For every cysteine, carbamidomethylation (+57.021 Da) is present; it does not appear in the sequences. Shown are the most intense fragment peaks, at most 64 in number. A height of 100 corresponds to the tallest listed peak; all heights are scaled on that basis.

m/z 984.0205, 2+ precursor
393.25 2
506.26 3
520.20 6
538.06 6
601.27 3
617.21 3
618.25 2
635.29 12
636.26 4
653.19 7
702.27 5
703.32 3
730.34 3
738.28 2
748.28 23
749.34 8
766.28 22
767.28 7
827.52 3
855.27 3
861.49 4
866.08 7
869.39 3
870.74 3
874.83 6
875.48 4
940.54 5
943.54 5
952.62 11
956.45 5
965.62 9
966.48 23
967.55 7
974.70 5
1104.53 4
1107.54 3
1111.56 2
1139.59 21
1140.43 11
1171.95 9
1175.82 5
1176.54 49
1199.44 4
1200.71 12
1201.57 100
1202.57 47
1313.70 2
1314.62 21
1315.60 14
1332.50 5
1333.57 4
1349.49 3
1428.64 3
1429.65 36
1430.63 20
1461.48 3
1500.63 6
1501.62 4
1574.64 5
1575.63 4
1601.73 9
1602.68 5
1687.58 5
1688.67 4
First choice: AFM(ox)TADLPNELIELLEK(+4)
Confidence: confident, 99%
Mods: oxidation on M3 and a SILAC label on K17
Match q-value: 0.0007
Measured neutral mass: 1966.026 Da
Peak identities:
393.25 y3
506.26 y4
635.29 y5
748.28 y6
861.49 y7
1104.53 y9
1201.57 y10
601.27 y10^2+
1314.62 y11
1429.65 y12
1500.63 y13
1601.73 y14
874.83 y15^2+
538.06 b5
653.19 b6
766.28 b7
1332.50 b12
1461.48 b13
1574.64 b14
1687.58 b15
617.21 y5-H2O
730.34 y6-H2O
520.20 b5-H2O
738.28 a7
636.26 y5 isotope
749.34 y6 isotope
767.28 b7 isotope
1202.57 y10 isotope
1315.60 y11 isotope
1333.57 b12 isotope
1430.63 y12 isotope
1501.62 y13 isotope
1575.63 b14 isotope
1602.68 y14 isotope
1688.67 b15 isotope

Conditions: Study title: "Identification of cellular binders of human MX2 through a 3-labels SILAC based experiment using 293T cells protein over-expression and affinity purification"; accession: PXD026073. Sample: Homo sapiens. The sample: strain: 293T; material: cell lysate; extract: streptavidin affinity purification. The peptides result from digestion with trypsin. Analysis was carried out on LTQ Orbitrap Velos. MS2 resolution: low (0.5 m/z tolerance).